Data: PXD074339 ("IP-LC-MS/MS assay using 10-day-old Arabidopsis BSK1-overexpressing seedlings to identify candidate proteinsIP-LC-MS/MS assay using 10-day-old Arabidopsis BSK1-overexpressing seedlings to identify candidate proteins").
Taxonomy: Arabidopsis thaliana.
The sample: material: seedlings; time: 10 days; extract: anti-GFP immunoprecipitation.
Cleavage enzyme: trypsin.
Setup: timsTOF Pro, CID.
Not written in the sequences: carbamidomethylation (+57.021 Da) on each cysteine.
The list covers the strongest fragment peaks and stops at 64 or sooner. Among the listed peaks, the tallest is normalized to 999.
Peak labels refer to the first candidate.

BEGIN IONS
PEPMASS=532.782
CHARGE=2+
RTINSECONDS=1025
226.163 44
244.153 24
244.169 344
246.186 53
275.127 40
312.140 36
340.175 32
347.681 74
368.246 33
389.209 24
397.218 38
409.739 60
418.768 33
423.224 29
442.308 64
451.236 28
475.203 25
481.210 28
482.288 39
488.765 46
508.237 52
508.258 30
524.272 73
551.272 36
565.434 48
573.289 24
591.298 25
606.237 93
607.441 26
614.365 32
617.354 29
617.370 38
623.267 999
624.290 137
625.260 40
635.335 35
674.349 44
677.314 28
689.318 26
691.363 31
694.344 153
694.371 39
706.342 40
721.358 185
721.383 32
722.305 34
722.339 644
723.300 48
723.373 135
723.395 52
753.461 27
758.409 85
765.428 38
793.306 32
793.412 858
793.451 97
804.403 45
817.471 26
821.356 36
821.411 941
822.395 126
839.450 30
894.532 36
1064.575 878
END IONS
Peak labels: 244.169: y2, 442.308: y4, 614.365: y6, 508.237: b4, 623.267: b5, 312.140: b5²⁺, 722.339: b6, 821.411: b7, 606.237: b5-NH3, 423.224: a3, 694.344: a6, 793.412: a7, 524.272: prec-NH3²⁺, 1064.575: prec
Suggested sequence: MYRGDVVPK
Confidence in the match: 90%
Mods: none
Monoisotopic mass: 1063.5485 Da
Intensity explained: 69%
Bonds covered: 5 of 8
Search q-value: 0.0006
Observed mass: 1063.549 Da
Specificity: one end was not made by the enzyme